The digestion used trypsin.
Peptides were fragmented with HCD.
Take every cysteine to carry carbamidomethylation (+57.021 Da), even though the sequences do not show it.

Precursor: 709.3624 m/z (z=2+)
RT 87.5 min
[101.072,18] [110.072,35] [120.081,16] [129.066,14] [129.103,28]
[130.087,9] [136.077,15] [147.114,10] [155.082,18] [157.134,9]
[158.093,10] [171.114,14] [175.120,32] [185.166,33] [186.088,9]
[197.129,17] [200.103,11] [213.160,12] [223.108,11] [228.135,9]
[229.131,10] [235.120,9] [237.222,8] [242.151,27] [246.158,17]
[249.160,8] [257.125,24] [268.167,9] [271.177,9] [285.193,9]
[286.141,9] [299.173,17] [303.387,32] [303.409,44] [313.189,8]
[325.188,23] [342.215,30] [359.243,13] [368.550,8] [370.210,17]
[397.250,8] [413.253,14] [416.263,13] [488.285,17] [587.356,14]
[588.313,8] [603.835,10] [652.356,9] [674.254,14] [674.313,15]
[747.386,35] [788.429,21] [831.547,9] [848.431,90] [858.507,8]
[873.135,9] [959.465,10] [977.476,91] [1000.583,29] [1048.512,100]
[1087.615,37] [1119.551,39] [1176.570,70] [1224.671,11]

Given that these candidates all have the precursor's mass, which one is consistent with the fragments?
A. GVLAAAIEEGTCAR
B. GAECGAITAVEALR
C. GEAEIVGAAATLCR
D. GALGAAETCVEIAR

Answer: D (GALGAAETCVEIAR).

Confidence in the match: 99%
Identified fragments: 101.072: a2 | 129.066: b2 | 158.093: y1-NH3 | 171.114: internal LG | 175.120: y1 | 200.103: internal GAA | 229.131: y2-NH3 | 242.151: b3 | 246.158: y2 | 271.177: a4 | 299.173: b4 | 313.189: internal ALGA | 342.215: y3-NH3 | 359.243: y3 | 370.210: b5 | 488.285: y4 | 587.356: y5 | 747.386: y6 | 848.431: y7 | 959.465: y8-H2O | 977.476: y8 | 1048.512: y9 | 1119.551: y10 | 1176.570: y11